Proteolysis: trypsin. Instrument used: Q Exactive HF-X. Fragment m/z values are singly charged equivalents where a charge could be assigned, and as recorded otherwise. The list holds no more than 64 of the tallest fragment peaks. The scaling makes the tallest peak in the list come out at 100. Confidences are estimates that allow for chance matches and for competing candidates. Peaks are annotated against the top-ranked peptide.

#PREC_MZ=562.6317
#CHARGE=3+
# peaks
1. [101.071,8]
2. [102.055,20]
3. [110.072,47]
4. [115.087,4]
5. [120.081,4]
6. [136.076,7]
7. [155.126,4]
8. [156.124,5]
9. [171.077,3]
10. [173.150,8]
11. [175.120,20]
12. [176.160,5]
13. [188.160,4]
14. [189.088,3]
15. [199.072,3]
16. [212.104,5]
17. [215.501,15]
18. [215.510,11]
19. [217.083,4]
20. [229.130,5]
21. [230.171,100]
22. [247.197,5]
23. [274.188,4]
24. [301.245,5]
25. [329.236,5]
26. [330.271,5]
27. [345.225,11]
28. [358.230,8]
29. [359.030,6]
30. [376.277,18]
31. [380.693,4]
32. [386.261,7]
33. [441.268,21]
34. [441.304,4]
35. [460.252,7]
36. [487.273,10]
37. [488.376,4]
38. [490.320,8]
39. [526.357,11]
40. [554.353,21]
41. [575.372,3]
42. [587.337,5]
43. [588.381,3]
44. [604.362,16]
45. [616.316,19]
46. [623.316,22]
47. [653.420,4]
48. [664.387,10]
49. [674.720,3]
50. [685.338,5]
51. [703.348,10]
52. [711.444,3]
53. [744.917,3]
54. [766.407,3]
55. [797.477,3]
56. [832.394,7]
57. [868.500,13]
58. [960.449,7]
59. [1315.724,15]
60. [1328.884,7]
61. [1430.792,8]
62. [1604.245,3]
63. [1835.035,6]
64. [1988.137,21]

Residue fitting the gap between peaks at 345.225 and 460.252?
The match is aspartate (D): gap 115.027, residue mass 115.027.

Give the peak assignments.
y1 +R 175.120 | y3 +VA 345.225 | y4 +D 460.252 | y5 +Y 623.316 | y6 2+ +H 380.693 | b2 +[TMT6plex]-PN 441.268 | b3 +I 554.353 | b4 +V 653.420 | b6 +GS 797.477 | y2-NH3 229.130 | a3 526.357 | immonium E 102.055 | immonium H 110.072 | immonium Y 136.076 | tag ion 230.171

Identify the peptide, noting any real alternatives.
[TMT6plex]-PNIVGSEHYDVAR (prob. 99%)

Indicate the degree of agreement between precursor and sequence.
From the calculated m/z, 562.6318, an error of -0.2 ppm follows.